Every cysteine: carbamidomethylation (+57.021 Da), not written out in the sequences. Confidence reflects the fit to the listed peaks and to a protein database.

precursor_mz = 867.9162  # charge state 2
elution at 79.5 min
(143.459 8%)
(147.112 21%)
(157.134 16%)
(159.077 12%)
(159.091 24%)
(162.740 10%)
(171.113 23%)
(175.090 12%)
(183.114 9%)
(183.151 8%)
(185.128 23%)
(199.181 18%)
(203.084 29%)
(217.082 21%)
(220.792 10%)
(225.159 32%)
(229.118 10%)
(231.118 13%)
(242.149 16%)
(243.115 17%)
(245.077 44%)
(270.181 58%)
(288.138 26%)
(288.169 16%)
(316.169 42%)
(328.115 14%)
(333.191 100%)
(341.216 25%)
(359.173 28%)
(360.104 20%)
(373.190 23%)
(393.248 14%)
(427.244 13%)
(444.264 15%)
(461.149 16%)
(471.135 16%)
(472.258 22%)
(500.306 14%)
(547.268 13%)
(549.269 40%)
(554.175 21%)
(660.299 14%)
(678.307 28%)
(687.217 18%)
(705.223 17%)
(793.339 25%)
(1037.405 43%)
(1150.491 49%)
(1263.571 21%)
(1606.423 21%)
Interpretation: LGVMALLDEDETDWK [99%]
PTMs: none; Calculated monoisotopic mass: 1733.8182 Da; Error: -0.2 ppm; Bonds covered: 10 of 14; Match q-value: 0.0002; Observed mass: 1733.818 Da; Order not shown by the fragments: L1-G2, M4-A5, D8-E9, T12-D13
What each peak is: y1+ = 147.112, int(AL-CO) = 157.134, immonium W = 159.091, b2+ = 171.113, int(MA-CO) = 175.090, int(AL) = 185.128, int(MA) = 203.084, int(TD) = 217.082, int(LD) = 229.118, int(VM) = 231.118, int(DE) = 245.077, b3+ = 270.181, int(GVM) = 288.138, y2-NH3+ = 316.169, y2+ = 333.191, int(GVMA) = 359.173, int(DED) = 360.104, a5+ = 444.264, int(DETD) = 461.149, b5+ = 472.258, y4+ = 549.269, y5-H2O+ = 660.299, y5+ = 678.307, y6+ = 793.339, y8+ = 1037.405, y9+ = 1150.491, y10+ = 1263.571

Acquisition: Material from Madurella mycetomatis was analysed. Digestion was done with trypsin. MS instrument: Q Exactive | fragmentation: HCD.